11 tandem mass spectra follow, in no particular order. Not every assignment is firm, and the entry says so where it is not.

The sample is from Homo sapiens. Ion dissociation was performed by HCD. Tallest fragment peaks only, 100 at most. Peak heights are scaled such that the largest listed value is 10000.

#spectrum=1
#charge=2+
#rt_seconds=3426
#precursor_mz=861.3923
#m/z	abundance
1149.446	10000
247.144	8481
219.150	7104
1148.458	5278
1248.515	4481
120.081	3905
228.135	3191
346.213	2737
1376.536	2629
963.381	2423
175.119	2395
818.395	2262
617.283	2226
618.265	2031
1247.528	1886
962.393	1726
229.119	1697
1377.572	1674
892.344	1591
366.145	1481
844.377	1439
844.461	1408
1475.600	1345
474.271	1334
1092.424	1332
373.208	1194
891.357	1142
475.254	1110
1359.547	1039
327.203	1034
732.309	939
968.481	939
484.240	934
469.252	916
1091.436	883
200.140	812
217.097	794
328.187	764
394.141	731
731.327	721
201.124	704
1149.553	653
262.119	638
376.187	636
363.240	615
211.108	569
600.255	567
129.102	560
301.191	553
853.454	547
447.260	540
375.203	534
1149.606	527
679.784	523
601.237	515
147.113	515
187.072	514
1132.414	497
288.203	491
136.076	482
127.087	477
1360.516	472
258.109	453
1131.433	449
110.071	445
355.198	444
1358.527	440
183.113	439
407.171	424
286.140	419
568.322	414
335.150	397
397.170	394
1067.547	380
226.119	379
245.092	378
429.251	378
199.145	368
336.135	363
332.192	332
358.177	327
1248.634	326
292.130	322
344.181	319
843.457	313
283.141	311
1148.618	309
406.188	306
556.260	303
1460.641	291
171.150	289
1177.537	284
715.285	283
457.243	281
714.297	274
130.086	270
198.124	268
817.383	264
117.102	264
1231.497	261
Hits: {"FVVQVGEAC[Carbamidomethyl]N[Deamidated]PNAC[Carbamidomethyl]R": 0.55, "FVVQVGEAC[Carbamidomethyl]NPN[Deamidated]AC[Carbamidomethyl]R": 0.45}
The peaks do not settle the modification site.
Marked peaks (best match):
| m/z | ion |
|---|---|
| 120.081 | F immonium |
| 171.150 | internal-VV-CO |
| 175.119 | y1 |
| 187.072 | internal-GE |
| 199.145 | internal-VV |
| 200.140 | internal-VQ-CO |
| 219.150 | a2 |
| 228.135 | internal-VQ |
| 247.144 | b2 |
| 258.109 | internal-GEA |
| 283.141 | internal-PNA |
| 286.140 | internal-VGE |
| 327.203 | internal-VVQ |
| 335.150 | y2 |
| 346.213 | b3 |
| 406.188 | y3 |
| 457.243 | b4-NH3 |
| 474.271 | b4 |
| 600.255 | y5-NH3 |
| 617.283 | y5 |
| 679.784 | y12-H2O++ |
| 715.285 | y6-NH3 |
| 732.309 | y6 |
| 892.344 | y7 |
| 963.381 | y8 |
| 1092.424 | y9 |
| 1131.433 | y10-H2O |
| 1132.414 | y10-NH3 |
| 1149.446 | y10 |
| 1231.497 | y11-NH3 |
| 1248.515 | y11 |
| 1359.547 | y12-NH3 |

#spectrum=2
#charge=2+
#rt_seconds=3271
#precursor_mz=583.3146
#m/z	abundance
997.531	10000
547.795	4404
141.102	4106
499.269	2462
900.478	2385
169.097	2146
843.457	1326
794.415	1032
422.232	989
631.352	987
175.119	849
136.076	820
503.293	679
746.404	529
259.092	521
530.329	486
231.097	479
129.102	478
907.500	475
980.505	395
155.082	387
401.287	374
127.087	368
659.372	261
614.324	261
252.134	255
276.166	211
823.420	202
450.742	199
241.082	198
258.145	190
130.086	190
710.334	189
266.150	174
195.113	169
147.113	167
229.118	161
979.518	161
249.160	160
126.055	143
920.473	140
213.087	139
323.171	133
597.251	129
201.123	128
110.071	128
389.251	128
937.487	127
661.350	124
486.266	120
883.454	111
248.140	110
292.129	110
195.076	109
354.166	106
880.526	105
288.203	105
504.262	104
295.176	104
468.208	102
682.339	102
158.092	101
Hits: {"APPGPSEELLR": 0.99}
Monoisotopic mass: 1164.6139 Da | Mass error: +0.7 ppm | Bond coverage: 10 of 10
Marked peaks:
| m/z | ion |
|---|---|
| 127.087 | internal-PG-CO |
| 141.102 | a2 |
| 155.082 | internal-PG |
| 158.092 | y1-NH3 |
| 169.097 | b2 |
| 175.119 | y1 |
| 195.113 | internal-PP |
| 231.097 | internal-EE-CO |
| 241.082 | internal-EE-H2O |
| 248.140 | b3-H2O |
| 252.134 | internal-PPG |
| 259.092 | internal-EE |
| 266.150 | b3 |
| 288.203 | y2 |
| 295.176 | a4 |
| 323.171 | b4 |
| 401.287 | y3 |
| 422.232 | y7++ |
| 450.742 | y8++ |
| 468.208 | internal-PGPSE |
| 499.269 | y9++ |
| 530.329 | y4 |
| 547.795 | y10++ |
| 597.251 | internal-PGPSEE |
| 659.372 | y5 |
| 746.404 | y6 |
| 843.457 | y7 |
| 883.454 | y8-NH3 |
| 900.478 | y8 |
| 979.518 | y9-H2O |
| 980.505 | y9-NH3 |
| 997.531 | y9 |

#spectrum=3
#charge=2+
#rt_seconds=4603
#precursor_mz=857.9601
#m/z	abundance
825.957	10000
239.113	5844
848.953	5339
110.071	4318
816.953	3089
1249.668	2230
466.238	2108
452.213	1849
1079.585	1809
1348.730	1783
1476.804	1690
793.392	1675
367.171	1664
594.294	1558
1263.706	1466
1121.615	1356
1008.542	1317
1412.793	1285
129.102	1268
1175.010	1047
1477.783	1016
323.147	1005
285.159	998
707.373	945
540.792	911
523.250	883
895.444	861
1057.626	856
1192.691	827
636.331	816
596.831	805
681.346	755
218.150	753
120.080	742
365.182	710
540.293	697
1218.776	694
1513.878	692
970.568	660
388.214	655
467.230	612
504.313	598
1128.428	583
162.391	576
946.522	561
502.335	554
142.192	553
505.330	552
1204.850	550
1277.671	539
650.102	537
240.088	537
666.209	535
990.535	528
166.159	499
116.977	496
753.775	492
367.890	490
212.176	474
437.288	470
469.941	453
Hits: {"HTQVQSTLLALASM[Oxidation]AK": 0.99}
Monoisotopic mass: 1713.9084 Da | Mass error: -1.6 ppm | Bond coverage: 11 of 15
Marked peaks:
| m/z | ion |
|---|---|
| 110.071 | H immonium |
| 129.102 | y1-H2O |
| 218.150 | y2 |
| 239.113 | b2 |
| 365.182 | y3 |
| 367.171 | b3 |
| 388.214 | y4-CH4SO |
| 452.213 | y4 |
| 466.238 | b4 |
| 523.250 | y5 |
| 540.293 | b10++ |
| 540.792 | b10++ iso1 |
| 594.294 | b5 |
| 596.831 | b11++ |
| 636.331 | y6 |
| 707.373 | y7 |
| 825.957 | prec-CH4SO++ |
| 848.953 | prec-H2O++ |
| 895.444 | b8 |
| 990.535 | b9-H2O |
| 1008.542 | b9 |
| 1057.626 | y11-CH4SO |
| 1079.585 | b10 |
| 1121.615 | y11 |
| 1249.668 | y12 |
| 1263.706 | b12 |
| 1348.730 | y13 |
| 1476.804 | y14 |

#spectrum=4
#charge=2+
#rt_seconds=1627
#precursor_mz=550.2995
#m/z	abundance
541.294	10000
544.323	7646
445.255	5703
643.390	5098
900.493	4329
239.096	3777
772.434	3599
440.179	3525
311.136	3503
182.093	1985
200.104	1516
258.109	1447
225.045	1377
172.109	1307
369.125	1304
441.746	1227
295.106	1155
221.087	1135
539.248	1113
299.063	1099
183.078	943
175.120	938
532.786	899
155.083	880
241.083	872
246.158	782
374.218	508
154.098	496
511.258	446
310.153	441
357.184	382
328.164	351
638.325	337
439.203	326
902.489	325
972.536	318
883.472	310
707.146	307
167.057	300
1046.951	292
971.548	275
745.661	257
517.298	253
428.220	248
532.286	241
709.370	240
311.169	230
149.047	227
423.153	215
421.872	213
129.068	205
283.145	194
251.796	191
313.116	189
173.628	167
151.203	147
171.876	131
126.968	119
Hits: {"QAQEVVAQAR": 0.99}
Monoisotopic mass: 1098.5782 Da | Mass error: +5.7 ppm | Bond coverage: 8 of 9
Marked peaks:
| m/z | ion |
|---|---|
| 172.109 | a2 |
| 175.120 | y1 |
| 182.093 | b2-H2O |
| 183.078 | b2-NH3 |
| 200.104 | b2 |
| 246.158 | y2 |
| 258.109 | internal-QE |
| 310.153 | b3-H2O |
| 311.136 | b3-NH3 |
| 328.164 | b3 |
| 374.218 | y3 |
| 428.220 | internal-AQEV |
| 439.203 | b4-H2O |
| 440.179 | b4-NH3 |
| 441.746 | y8-H2O++ |
| 445.255 | y4 |
| 539.248 | b5-NH3 |
| 541.294 | prec-H2O++ |
| 544.323 | y5 |
| 638.325 | b6-NH3 |
| 643.390 | y6 |
| 772.434 | y7 |
| 883.472 | y8-NH3 |
| 900.493 | y8 |

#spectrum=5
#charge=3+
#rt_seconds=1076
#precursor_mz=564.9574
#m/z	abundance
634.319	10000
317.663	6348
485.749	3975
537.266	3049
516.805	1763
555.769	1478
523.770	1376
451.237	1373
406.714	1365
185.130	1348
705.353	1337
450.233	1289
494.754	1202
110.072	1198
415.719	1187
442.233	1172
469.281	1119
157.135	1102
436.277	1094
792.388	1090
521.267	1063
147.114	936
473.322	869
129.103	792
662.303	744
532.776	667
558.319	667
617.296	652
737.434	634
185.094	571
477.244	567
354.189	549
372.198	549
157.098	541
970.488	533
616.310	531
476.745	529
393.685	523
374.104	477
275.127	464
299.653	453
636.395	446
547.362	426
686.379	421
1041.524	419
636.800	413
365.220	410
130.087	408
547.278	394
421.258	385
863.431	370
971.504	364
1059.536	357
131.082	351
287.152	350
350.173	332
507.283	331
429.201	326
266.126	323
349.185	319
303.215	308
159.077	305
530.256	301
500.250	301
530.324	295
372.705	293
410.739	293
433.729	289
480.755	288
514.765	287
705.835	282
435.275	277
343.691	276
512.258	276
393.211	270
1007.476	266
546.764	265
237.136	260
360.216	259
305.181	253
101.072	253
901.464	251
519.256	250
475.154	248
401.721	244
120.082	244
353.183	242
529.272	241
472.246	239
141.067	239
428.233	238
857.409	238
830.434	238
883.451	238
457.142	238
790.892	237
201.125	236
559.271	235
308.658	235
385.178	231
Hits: {"LAVHHQGSASAPSTSRS": 0.99}
Monoisotopic mass: 1691.8339 Da | Mass error: +9.7 ppm | Bond coverage: 12 of 16
Marked peaks:
| m/z | ion |
|---|---|
| 101.072 | Q immonium |
| 110.072 | H immonium |
| 131.082 | internal-SA-CO |
| 141.067 | internal-SA-H2O |
| 157.098 | internal-PS-CO |
| 157.135 | a2 |
| 159.077 | internal-SA |
| 185.094 | internal-PS |
| 185.130 | b2 |
| 237.136 | internal-VH |
| 266.126 | internal-HQ |
| 275.127 | internal-HH |
| 308.658 | y6-H2O++ |
| 317.663 | y6++ |
| 343.691 | b6++ |
| 349.185 | y3 |
| 353.183 | y7++ |
| 372.198 | b7++ |
| 406.714 | b8-H2O++ |
| 415.719 | b8++ |
| 421.258 | b4 |
| 442.233 | b9-H2O++ |
| 450.233 | y4 |
| 451.237 | b9++ |
| 485.749 | b10-H2O++ |
| 494.754 | b10++ |
| 519.256 | y5-H2O |
| 521.267 | b11-H2O++ |
| 529.272 | internal-PSTSR |
| 530.324 | a5 |
| 537.266 | y5 |
| 558.319 | b5 |
| 559.271 | prec-NH3+++ |
| 616.310 | y6-H2O |
| 617.296 | y6-NH3 |
| 634.319 | y6 |
| 636.800 | y13++ |
| 686.379 | b6 |
| 705.353 | y7 |
| 792.388 | y8 |
| 830.434 | b8 |
| 863.431 | y9 |
| 883.451 | b9-H2O |
| 901.464 | b9 |
| 970.488 | b10-H2O |
| 1007.476 | y11 |
| 1041.524 | b11-H2O |
| 1059.536 | b11 |

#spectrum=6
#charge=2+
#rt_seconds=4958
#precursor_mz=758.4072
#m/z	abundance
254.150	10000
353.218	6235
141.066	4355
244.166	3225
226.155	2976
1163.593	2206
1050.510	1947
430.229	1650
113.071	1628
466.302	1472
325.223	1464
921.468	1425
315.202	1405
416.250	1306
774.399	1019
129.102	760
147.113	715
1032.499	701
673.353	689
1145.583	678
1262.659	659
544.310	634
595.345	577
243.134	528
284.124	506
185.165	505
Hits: {"[Carbamyl]-PLVIEFTEQTAPK": 0.99}
Monoisotopic mass: 1514.7981 Da | Mass error: +1.2 ppm | Bond coverage: 12 of 12
Marked peaks:
| m/z | ion |
|---|---|
| 113.071 | a1 |
| 129.102 | y1-H2O |
| 141.066 | b1 |
| 147.113 | y1 |
| 226.155 | a2 |
| 243.134 | internal-IE |
| 244.166 | y2 |
| 254.150 | b2 |
| 315.202 | y3 |
| 325.223 | a3 |
| 353.218 | b3 |
| 416.250 | y4 |
| 466.302 | b4 |
| 544.310 | y5 |
| 595.345 | b5 |
| 673.353 | y6 |
| 774.399 | y7 |
| 921.468 | y8 |
| 1032.499 | y9-H2O |
| 1050.510 | y9 |
| 1145.583 | y10-H2O |
| 1163.593 | y10 |
| 1262.659 | y11 |

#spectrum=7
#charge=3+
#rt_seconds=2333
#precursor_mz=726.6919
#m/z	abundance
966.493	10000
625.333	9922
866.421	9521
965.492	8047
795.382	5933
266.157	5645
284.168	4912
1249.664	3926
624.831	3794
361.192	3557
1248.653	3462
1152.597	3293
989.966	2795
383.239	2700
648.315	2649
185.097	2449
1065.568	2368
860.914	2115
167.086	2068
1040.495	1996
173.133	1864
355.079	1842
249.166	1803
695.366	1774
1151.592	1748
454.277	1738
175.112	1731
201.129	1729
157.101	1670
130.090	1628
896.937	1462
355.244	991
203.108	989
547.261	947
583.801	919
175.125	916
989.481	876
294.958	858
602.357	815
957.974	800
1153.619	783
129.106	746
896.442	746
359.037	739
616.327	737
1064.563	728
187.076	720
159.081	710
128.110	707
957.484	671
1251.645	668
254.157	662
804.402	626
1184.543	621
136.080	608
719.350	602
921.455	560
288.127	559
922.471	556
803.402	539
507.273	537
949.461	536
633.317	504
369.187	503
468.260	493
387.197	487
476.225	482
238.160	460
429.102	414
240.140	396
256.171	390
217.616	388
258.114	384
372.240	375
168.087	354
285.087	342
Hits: {"ENAEGARTTPSVVAFTADGER": 0.60, "ERQTGAAADMPQPAVRHEGR selected as M+1": 0.15}
Different peptides fit this precursor.
Marked peaks (best match):
| m/z | ion |
|---|---|
| 648.315 | b13-NH3++ |
| 1151.592 | y11 |

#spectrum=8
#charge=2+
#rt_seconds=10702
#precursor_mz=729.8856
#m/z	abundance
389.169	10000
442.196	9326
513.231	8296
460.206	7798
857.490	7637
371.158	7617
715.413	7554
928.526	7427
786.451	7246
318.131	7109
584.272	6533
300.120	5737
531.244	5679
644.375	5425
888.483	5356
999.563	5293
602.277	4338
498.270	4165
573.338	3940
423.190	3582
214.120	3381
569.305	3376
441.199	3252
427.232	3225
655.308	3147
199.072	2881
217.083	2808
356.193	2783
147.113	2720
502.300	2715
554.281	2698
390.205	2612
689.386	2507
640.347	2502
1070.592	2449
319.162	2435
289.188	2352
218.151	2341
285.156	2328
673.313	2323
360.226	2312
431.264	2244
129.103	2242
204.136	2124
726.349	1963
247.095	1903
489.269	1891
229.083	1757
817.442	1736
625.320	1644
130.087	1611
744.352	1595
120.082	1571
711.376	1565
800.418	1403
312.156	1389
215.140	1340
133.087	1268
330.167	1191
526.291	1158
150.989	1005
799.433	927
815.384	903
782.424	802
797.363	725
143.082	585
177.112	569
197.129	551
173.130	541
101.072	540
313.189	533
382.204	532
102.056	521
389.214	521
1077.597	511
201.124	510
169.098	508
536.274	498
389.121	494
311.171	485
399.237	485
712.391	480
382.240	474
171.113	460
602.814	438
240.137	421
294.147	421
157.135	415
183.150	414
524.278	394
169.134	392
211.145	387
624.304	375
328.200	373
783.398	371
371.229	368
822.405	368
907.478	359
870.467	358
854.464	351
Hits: {"AETGTAAAAAAAAAAAAK": 0.99}
Monoisotopic mass: 1457.7474 Da | Mass error: +6.3 ppm | Bond coverage: 13 of 17
Marked peaks:
| m/z | ion |
|---|---|
| 102.056 | E immonium |
| 129.103 | y1-H2O |
| 130.087 | y1-NH3 |
| 143.082 | internal-AA |
| 147.113 | y1 |
| 201.124 | y2-NH3 |
| 214.120 | internal-AAA |
| 218.151 | y2 |
| 285.156 | internal-AAAA |
| 289.188 | y3 |
| 360.226 | y4 |
| 389.169 | internal-ETGT |
| 431.264 | y5 |
| 442.196 | b5-H2O |
| 460.206 | b5 |
| 502.300 | y6 |
| 513.231 | b6-H2O |
| 531.244 | b6 |
| 573.338 | y7 |
| 584.272 | b7-H2O |
| 602.277 | b7 |
| 644.375 | y8 |
| 655.308 | b8-H2O |
| 673.313 | b8 |
| 715.413 | y9 |
| 726.349 | b9-H2O |
| 744.352 | b9 |
| 786.451 | y10 |
| 857.490 | y11 |
| 928.526 | y12 |
| 999.563 | y13 |

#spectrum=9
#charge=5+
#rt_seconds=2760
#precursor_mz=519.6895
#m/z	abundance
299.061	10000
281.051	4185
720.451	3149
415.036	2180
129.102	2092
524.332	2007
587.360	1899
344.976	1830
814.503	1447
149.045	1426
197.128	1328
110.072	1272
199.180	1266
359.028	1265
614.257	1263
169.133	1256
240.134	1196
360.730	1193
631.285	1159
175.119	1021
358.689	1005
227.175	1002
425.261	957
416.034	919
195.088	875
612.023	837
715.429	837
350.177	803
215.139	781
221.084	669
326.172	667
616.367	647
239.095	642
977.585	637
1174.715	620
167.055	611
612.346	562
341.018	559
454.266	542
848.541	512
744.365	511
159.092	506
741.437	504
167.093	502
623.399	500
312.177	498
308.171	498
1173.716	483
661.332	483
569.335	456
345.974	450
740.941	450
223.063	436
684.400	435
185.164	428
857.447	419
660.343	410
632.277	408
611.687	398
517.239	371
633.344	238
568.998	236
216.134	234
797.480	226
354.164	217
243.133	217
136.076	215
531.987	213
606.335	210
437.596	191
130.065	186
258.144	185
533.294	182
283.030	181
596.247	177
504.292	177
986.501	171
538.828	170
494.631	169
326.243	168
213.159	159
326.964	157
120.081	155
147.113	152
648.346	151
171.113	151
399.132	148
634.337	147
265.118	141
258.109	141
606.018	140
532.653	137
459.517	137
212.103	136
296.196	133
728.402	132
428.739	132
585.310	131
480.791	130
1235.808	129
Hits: {"SKWDNIQELLGHPVEKPVVLHR": 0.99}
Monoisotopic mass: 2593.4129 Da | Mass error: -0.7 ppm | Bond coverage: 18 of 21
Marked peaks:
| m/z | ion |
|---|---|
| 110.072 | H immonium |
| 159.092 | W immonium |
| 175.119 | y1 |
| 216.134 | b2 |
| 296.196 | internal-PVV |
| 308.171 | internal-LGH |
| 312.177 | y2 |
| 326.172 | internal-PVE |
| 360.730 | y6++ |
| 425.261 | y3 |
| 437.596 | y11+++ |
| 454.266 | internal-PVEK |
| 480.791 | y8-NH3++ |
| 517.239 | b4 |
| 524.332 | y4 |
| 531.987 | y14+++ |
| 538.828 | y9++ |
| 587.360 | y10++ |
| 614.257 | b5-NH3 |
| 623.399 | y5 |
| 631.285 | b5 |
| 684.400 | y12++ |
| 720.451 | y6 |
| 740.941 | y13++ |
| 741.437 | y13++ iso1 |
| 744.365 | b6 |
| 797.480 | y14++ |
| 848.541 | y7 |
| 977.585 | y8 |
| 986.501 | b17++ |
| 1173.716 | y10 |
| 1174.715 | y10 iso1 |

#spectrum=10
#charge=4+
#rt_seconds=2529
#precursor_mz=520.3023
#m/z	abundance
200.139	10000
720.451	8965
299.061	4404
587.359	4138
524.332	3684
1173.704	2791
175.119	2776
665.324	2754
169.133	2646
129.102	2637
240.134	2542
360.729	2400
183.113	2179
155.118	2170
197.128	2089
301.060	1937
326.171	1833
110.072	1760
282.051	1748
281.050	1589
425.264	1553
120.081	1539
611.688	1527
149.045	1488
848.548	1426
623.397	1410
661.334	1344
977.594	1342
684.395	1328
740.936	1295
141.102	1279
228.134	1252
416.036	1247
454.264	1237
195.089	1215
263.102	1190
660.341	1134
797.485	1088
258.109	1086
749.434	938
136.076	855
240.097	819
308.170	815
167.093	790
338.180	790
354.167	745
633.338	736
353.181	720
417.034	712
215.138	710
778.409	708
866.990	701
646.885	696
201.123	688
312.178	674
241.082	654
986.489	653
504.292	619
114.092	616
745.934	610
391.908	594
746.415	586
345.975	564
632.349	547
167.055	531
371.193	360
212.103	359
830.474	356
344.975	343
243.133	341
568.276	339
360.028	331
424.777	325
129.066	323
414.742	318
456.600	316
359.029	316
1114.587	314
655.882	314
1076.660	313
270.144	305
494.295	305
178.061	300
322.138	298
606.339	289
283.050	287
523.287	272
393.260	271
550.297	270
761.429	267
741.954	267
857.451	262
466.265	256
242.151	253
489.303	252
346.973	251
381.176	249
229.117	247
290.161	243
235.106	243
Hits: {"NIQELLGHPVEKPVVLHR": 0.99}
Monoisotopic mass: 2077.1796 Da | Mass error: +0.2 ppm | Bond coverage: 15 of 17
Marked peaks:
| m/z | ion |
|---|---|
| 110.072 | H immonium |
| 167.093 | internal-GH-CO |
| 169.133 | internal-PV-CO |
| 175.119 | y1 |
| 195.089 | internal-GH |
| 197.128 | internal-PV |
| 200.139 | a2 |
| 201.123 | internal-VE-CO |
| 215.138 | internal-EL-CO |
| 228.134 | b2 |
| 229.117 | internal-VE |
| 240.097 | internal-QE-H2O |
| 242.151 | internal-IQ |
| 243.133 | internal-EL |
| 258.109 | internal-QE |
| 308.170 | internal-LGH |
| 312.178 | y2 |
| 326.171 | internal-PVE |
| 338.180 | b3-H2O |
| 353.181 | internal-IQE-H2O |
| 360.729 | y6++ |
| 371.193 | internal-IQE |
| 391.908 | y10+++ |
| 424.777 | y7++ |
| 425.264 | y3 |
| 454.264 | internal-PVEK |
| 456.600 | y12+++ |
| 489.303 | y8++ |
| 494.295 | y13+++ |
| 524.332 | y4 |
| 587.359 | y10++ |
| 623.397 | y5 |
| 646.885 | y11-H2O++ |
| 655.882 | y11++ |
| 684.395 | y12++ |
| 720.451 | y6 |
| 740.936 | y13++ |
| 797.485 | y14++ |
| 848.548 | y7 |
| 977.594 | y8 |
| 1076.660 | y9 |
| 1173.704 | y10 |

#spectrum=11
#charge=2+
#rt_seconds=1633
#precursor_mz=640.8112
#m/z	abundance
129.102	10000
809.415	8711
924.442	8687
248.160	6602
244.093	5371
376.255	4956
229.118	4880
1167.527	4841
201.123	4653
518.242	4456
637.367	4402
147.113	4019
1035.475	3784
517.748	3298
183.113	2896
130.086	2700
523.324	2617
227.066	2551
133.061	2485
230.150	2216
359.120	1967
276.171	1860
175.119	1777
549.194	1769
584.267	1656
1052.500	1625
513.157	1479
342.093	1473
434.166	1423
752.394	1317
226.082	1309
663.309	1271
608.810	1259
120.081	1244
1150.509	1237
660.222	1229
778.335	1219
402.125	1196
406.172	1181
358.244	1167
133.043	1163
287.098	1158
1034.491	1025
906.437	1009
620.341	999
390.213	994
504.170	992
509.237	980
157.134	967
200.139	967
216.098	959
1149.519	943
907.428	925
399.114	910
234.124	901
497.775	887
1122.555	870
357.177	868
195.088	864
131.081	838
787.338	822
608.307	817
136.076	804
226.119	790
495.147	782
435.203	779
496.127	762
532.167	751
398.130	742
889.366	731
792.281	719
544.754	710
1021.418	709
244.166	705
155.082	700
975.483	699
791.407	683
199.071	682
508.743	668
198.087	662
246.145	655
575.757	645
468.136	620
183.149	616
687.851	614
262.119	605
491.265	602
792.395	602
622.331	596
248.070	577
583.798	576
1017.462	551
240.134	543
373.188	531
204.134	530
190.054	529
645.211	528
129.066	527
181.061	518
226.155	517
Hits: {"IDQDGDNFKTK": 0.99}
Monoisotopic mass: 1279.6044 Da | Mass error: +2.7 ppm | Bond coverage: 10 of 10
Marked peaks:
| m/z | ion |
|---|---|
| 120.081 | F immonium |
| 129.102 | y1-H2O |
| 130.086 | y1-NH3 |
| 147.113 | y1 |
| 201.123 | a2 |
| 216.098 | internal-DQ-CO |
| 229.118 | b2 |
| 230.150 | y2-H2O |
| 234.124 | internal-NF-CO |
| 244.093 | internal-DQ |
| 248.160 | y2 |
| 262.119 | internal-NF |
| 276.171 | internal-FK |
| 287.098 | internal-GDN |
| 357.177 | b3 |
| 358.244 | y3-H2O |
| 359.120 | internal-DQD |
| 376.255 | y3 |
| 390.213 | internal-NFK |
| 402.125 | internal-DGDN |
| 434.166 | internal-GDNF |
| 517.748 | y9-H2O++ |
| 518.242 | y9-NH3++ |
| 523.324 | y4 |
| 575.757 | y10-NH3++ |
| 584.267 | y10++ |
| 620.341 | y5-NH3 |
| 637.367 | y5 |
| 752.394 | y6 |
| 791.407 | y7-H2O |
| 792.395 | y7-NH3 |
| 809.415 | y7 |
| 906.437 | y8-H2O |
| 924.442 | y8 |
| 1034.491 | y9-H2O |
| 1035.475 | y9-NH3 |
| 1052.500 | y9 |
| 1149.519 | y10-H2O |
| 1150.509 | y10-NH3 |
| 1167.527 | y10 |